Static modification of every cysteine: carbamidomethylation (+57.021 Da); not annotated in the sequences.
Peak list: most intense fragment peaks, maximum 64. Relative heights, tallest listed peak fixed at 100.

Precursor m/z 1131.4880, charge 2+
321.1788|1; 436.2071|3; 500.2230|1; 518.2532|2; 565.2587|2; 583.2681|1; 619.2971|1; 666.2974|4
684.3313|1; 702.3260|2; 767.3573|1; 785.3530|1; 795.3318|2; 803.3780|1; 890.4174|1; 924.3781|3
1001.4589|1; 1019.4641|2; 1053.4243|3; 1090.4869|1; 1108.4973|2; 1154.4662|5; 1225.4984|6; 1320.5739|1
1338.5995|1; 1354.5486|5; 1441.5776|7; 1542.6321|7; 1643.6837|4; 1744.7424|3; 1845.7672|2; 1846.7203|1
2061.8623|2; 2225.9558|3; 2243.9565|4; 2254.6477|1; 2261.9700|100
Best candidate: TVSETTTTSEATEEETEDSSK, probability 0.99
Elemental formula: C88H144N22O47
Mass error: +2.7 ppm
Share of listed intensity explained: 91%
Cleavages seen: 15 of 20
Precursor neutral mass: 2260.961 Da
Residues whose order the peaks leave open: T1-V2, S3-E4, T16-E17, S19-K21
Labelled peaks: 2261.97 [p]; 1542.63 [y14]; 1441.58 [y13]; 1225.50 [y11]; 1154.47 [y10]; 1354.55 [y12]; 1643.68 [y15]; 666.30 [y6]; 1744.74 [y16]; 924.38 [y8]; 436.21 [y4]; 1053.42 [y9]; 1019.46 [b10-H2O]; 795.33 [y7]; 702.33 [b7-H2O]; 1108.50 [b11]; 2061.86 [y19]; 518.25 [b5]; 1845.77 [y17]; 803.38 [b8-H2O]; 890.42 [b9-H2O]; 1090.49 [b11-H2O]; 619.30 [b6]; 321.18 [y3]; 1320.57 [b13-H2O]; 1338.60 [b13]

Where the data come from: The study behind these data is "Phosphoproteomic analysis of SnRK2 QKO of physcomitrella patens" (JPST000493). Experimental condition: organism: Physcomitrella patens. Proteolysis was carried out with trypsin. The peptides were measured on TripleTOF 5600.